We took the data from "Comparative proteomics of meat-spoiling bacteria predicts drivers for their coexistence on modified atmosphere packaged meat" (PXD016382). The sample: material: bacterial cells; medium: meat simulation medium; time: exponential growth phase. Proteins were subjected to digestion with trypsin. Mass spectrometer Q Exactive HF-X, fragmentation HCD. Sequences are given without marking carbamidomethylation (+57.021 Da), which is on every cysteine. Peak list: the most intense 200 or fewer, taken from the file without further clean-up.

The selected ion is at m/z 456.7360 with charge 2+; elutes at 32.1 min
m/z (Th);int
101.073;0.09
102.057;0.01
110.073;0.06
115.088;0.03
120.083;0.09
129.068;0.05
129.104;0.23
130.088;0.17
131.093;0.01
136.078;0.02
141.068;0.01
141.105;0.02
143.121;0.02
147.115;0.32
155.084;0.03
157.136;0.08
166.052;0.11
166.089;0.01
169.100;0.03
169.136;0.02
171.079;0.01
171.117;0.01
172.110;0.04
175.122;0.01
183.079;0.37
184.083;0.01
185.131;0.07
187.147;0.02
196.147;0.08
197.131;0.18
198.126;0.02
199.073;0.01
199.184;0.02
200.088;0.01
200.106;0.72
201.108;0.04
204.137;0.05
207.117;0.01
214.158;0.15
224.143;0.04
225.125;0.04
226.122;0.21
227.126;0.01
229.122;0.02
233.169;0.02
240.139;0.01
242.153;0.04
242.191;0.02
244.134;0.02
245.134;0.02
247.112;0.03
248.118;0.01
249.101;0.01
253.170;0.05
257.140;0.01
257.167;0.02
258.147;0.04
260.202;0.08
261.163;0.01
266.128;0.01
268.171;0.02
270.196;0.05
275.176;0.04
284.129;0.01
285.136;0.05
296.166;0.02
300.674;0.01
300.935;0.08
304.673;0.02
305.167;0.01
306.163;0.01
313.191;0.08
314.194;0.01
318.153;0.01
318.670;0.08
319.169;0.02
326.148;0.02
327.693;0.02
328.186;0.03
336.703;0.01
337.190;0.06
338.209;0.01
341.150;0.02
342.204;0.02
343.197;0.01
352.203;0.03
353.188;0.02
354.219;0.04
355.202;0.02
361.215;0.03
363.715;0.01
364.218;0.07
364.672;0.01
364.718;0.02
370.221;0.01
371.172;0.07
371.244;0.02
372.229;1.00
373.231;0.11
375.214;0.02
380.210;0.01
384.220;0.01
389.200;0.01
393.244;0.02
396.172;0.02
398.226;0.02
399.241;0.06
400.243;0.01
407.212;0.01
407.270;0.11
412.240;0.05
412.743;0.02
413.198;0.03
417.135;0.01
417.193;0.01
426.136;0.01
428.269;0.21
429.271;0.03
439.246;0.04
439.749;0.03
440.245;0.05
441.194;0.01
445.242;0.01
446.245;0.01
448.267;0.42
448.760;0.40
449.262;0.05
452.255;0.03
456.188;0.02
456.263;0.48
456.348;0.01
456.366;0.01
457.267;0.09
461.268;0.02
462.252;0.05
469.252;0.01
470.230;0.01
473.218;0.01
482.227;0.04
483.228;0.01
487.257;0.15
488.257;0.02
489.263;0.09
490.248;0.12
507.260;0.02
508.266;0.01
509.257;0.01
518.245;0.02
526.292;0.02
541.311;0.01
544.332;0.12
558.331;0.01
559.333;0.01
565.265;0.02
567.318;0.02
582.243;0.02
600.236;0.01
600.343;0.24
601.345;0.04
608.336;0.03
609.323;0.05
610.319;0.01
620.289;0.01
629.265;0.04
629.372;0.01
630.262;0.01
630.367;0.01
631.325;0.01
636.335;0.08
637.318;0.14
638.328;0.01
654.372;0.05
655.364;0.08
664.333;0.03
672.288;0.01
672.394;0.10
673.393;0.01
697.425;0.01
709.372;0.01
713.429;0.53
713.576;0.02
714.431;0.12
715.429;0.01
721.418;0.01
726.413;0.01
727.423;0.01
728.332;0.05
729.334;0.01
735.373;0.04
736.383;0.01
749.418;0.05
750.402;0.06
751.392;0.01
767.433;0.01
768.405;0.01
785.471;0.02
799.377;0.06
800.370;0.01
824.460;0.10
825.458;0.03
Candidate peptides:
1) IAVM[Oxidation]YDGK (0.90)
Mods: oxidation on M4
Formula: C40H65N9O13S
Precursor mass error: +16.6 ppm
Cleavages seen: 6 of 7
Precursor neutral mass: 911.457 Da
Order not shown by the fragments: Y5-D6
Peaks accounted for: y1-H2O (129.104), y1-NH3 (130.088), y1-NH3 iso1 (131.093), Y immonium (136.078), y1 (147.115), a2 (157.136), b2 (185.131), y2 (204.137), y6++ (364.672), y4 (482.227), y4 iso1 (483.228), y5-CH4SO (565.265), y5 (629.265), y6 (728.332), y6 iso1 (729.334), y7-CH4SO (735.373), y7-CH4SO iso1 (736.383), y7 (799.377)
Apparently also in the isolation window: QIQHFLK, 2+, precursor 457.27. Ions: b2 (242.153), y2 (260.202), y3 (407.270), y4 (544.332), y5 (672.394), b6 (767.433)